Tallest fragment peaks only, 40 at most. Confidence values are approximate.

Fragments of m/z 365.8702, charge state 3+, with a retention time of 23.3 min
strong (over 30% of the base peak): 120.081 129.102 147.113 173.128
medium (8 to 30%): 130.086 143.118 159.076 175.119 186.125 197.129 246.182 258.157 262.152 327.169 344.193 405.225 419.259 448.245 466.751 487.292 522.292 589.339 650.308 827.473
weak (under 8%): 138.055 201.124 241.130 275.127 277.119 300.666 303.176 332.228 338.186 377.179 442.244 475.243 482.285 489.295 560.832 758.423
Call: SLHHVFQ(+0.98)VK - 98%
Calculated mass: 1094.5873 Da | Precursor error: +1.4 ppm | Measured neutral mass: 1094.589 Da
Fragment assignments:
| m/z | ion |
|---|---|
| 120.08 | immonium F |
| 129.10 | y_1-H2O |
| 130.09 | y_1-NH3 |
| 147.11 | y_1 |
| 173.13 | a_2 |
| 201.12 | b_2 |
| 246.18 | y_2 |
| 275.13 | HH internal |
| 277.12 | FQ(+0.98) internal |
| 338.19 | b_3 |
| 448.25 | y_7 2+ |
| 475.24 | b_4 |
| 522.29 | y_4 |
| 758.42 | y_6 |

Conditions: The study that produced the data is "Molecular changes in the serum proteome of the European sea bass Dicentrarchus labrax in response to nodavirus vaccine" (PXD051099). The biological material was derived from Dicentrarchus labrax. Sample details: material: blood serum. The digest was prepared with trypsin. Instrument | Orbitrap Exploris 480.